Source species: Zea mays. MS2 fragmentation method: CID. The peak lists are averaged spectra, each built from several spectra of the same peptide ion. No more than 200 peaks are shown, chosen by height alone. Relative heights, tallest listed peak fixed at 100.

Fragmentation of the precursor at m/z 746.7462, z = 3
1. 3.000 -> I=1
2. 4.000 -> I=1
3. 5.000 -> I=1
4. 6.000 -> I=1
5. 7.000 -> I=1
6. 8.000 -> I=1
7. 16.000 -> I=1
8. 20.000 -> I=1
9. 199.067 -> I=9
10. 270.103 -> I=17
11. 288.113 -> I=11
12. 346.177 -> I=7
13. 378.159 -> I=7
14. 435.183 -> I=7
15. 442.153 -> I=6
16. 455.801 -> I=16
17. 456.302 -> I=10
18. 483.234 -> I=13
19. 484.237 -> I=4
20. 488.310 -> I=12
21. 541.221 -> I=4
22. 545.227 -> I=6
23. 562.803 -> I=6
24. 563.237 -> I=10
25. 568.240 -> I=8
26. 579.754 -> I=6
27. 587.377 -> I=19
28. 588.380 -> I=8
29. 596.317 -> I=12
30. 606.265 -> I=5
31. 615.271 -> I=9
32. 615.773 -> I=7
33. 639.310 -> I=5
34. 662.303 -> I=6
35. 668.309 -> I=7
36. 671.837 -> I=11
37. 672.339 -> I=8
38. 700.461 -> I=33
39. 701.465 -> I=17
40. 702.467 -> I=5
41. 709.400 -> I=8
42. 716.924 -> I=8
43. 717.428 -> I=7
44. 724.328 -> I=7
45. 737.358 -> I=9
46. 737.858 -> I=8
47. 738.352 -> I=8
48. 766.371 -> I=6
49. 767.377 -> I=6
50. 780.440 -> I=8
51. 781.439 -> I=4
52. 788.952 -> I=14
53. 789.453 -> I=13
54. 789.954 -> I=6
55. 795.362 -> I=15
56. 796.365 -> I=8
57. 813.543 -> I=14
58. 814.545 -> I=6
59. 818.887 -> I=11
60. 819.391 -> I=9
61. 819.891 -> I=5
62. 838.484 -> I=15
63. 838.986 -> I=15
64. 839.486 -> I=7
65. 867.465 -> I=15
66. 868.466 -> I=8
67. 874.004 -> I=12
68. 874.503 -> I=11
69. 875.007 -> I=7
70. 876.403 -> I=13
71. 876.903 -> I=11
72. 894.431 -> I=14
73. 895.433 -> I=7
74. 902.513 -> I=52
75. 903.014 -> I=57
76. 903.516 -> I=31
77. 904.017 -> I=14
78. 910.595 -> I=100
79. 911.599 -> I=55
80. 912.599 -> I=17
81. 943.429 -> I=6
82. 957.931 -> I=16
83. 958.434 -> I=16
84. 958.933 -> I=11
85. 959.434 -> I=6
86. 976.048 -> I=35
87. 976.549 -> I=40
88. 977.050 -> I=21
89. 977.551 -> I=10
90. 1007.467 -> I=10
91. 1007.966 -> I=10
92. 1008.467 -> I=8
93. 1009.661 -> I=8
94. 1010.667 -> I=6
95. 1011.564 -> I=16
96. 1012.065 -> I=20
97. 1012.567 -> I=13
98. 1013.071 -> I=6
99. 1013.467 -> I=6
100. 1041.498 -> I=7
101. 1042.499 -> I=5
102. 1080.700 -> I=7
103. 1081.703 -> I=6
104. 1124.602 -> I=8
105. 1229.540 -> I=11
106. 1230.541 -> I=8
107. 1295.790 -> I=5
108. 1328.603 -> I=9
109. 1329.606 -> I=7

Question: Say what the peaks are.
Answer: [(199.067, "b2-H2O"), (270.103, "b3-H2O"), (288.113, "b3"), (435.183, "b4"), (455.801, "y8²⁺"), (456.302, "y8²⁺ isotope"), (488.310, "y4"), (545.227, "b6-H2O"), (563.237, "b6"), (579.754, "b12²⁺"), (587.377, "y5"), (588.380, "y5 isotope"), (606.265, "b13-H2O²⁺"), (615.271, "b13²⁺"), (615.773, "b13²⁺ isotope"), (662.303, "b7"), (700.461, "y6"), (701.465, "y6 isotope"), (702.467, "y6 2nd isotope"), (716.924, "y13²⁺"), (717.428, "y13²⁺ isotope"), (780.440, "y15-NH3²⁺"), (788.952, "y15²⁺"), (789.453, "y15²⁺ isotope"), (789.954, "y15²⁺ 2nd isotope"), (813.543, "y7"), (814.545, "y7 isotope"), (838.484, "y16²⁺"), (838.986, "y16²⁺ isotope"), (839.486, "y16²⁺ 2nd isotope"), (874.004, "y17²⁺"), (874.503, "y17²⁺ isotope"), (875.007, "y17²⁺ 2nd isotope"), (902.513, "y18²⁺"), (903.014, "y18²⁺ isotope"), (903.516, "y18²⁺ 2nd isotope"), (904.017, "y18²⁺ 3rd isotope"), (910.595, "y8"), (911.599, "y8 isotope"), (912.599, "y8 2nd isotope"), (976.048, "y19²⁺"), (976.549, "y19²⁺ isotope"), (977.050, "y19²⁺ 2nd isotope"), (977.551, "y19²⁺ 3rd isotope"), (1009.661, "y9"), (1010.667, "y9 isotope"), (1011.564, "y20²⁺"), (1012.065, "y20²⁺ isotope"), (1012.567, "y20²⁺ 2nd isotope"), (1013.071, "y20²⁺ 3rd isotope"), (1080.700, "y10"), (1081.703, "y10 isotope"), (1229.540, "b13"), (1230.541, "b13 isotope"), (1295.790, "y12"), (1328.603, "b14"), (1329.606, "b14 isotope")]

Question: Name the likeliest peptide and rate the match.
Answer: DTAFGAVGSHSQAVPILVSLLR
Match probability: 99%

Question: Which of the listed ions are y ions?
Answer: y4, y5, y6, y7, y8, y9, y10, y12, y13, y15, y16, y17, y18, y19 and y20.

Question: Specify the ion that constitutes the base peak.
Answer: m/z: 910.595 | Ion: y8 | Description: the last 8 residues (PILVSLLR), charge 1+